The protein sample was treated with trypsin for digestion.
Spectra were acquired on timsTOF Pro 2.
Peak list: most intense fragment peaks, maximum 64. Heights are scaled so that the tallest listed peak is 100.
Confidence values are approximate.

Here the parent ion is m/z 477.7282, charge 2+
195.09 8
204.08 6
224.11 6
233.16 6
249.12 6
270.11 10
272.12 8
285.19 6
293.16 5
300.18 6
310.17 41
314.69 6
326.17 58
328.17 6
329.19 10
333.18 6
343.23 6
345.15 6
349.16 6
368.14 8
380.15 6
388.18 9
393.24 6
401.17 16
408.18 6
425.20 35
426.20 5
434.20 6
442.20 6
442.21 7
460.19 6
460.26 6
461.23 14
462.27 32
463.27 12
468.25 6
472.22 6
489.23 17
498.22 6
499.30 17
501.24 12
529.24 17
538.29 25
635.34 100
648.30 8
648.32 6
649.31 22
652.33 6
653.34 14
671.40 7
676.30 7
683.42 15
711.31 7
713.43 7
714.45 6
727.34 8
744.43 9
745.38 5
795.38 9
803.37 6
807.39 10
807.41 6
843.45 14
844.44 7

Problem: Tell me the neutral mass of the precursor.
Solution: Taking the proton mass 1.00728 off the m/z and then multiplying by 2 gives 953.442 Da.

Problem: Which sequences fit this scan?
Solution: FGDPLDYK, 0.99

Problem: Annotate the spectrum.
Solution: 270.11 GDP internal, 310.17 y2, 408.18 y3-17, 425.20 y3, 489.23 PLDY internal, 538.29 y4, 635.34 y5, 807.39 y7